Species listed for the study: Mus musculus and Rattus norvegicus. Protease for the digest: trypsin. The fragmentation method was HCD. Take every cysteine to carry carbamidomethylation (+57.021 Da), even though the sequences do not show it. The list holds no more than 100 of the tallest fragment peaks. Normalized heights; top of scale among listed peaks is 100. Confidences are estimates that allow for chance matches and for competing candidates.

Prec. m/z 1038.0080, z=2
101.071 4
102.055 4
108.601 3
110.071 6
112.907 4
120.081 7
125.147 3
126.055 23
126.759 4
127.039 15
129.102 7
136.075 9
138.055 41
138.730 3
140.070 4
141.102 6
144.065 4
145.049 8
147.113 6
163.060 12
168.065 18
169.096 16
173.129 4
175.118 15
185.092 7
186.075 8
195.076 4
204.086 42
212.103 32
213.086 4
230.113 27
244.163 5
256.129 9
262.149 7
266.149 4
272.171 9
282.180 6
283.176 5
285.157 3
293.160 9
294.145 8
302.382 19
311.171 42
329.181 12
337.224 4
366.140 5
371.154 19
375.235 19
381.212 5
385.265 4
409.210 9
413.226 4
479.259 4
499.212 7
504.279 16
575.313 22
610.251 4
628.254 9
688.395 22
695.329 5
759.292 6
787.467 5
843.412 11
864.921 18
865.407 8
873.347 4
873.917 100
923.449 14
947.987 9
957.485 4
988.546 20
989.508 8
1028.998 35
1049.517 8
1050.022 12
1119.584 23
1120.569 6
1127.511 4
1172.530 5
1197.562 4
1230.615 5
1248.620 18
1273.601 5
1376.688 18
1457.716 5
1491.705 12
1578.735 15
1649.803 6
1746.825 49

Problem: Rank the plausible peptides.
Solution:
1. QTVPASDQEMNSVLAELSR (99%)

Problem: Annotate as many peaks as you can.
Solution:
873.92  y16++
1746.83  y16
311.17  b3-H2O
1029.00  precursor-H2O++
212.10  b2-H2O
230.11  b2
1119.58  y10
575.31  y5
688.40  y6
988.55  y9
375.24  y3
371.15  int(PASD)
1376.69  y12
864.92  y16-H2O++
1248.62  y11
504.28  y4
169.10  int(PA)
1578.74  y14
175.12  y1
923.45  y17++
1491.71  y13
329.18  b3
628.25  int(PASDQE)
409.21  b4-NH3
256.13  int(PAS)
865.41  y16-NH3++
499.21  int(PASDQ)
262.15  y2
141.10  int(PA-CO)
1230.62  y11-H2O
787.47  y7
479.26  b5-H2O
102.06  Imm-E
213.09  b2-NH3
101.07  a1